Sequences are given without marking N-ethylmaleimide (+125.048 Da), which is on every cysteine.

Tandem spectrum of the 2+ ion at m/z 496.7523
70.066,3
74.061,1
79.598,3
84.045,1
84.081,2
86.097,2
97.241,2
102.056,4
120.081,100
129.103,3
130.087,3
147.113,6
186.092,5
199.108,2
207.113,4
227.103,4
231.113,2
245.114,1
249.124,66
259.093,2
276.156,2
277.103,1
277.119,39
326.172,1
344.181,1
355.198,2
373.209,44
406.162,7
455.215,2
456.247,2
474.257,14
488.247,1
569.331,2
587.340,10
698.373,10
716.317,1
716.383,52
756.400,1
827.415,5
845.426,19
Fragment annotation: y1+ (147.113) | y2+ (276.156) | y3+ (373.209) | y4+ (474.257) | y5+ (587.340) | y6+ (716.383) | y7+ (845.426) | b2+ (277.119) | b3+ (406.162) | y1-H2O+ (129.103) | y1-NH3+ (130.087) | y3-H2O+ (355.198) | y4-H2O+ (456.247) | y5-H2O+ (569.331) | y6-H2O+ (698.373) | y7-H2O+ (827.415) | a2+ (249.124) | internal-TP (199.108) | internal-PE (227.103) | internal-EE (259.093) | internal-ELT-H2O (326.172) | internal-ELT (344.181) | imm P (70.066) | imm T (74.061) | imm E-H2O (84.045) | imm K-NH3 (84.081) | imm L/I (86.097) | imm E (102.056) | imm F (120.081)
Putative peptide: FEELTPEK, 0.99
Modified residues: none
Formula: C45H69N9O16
Error: +3.8 ppm
Bonds covered: 7 of 7
Neutral mass: 991.490 Da

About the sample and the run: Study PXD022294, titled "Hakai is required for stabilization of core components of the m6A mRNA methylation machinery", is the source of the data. The sample was obtained from Drosophila melanogaster. The sample: strain: S2R+; material: cells; silac mix: Hakai knockdown (heavy) vs lacZ control knockdown (light), forward. The peptides result from digestion with trypsin. Fragmentation by HCD; spectra measured on Q Exactive Plus.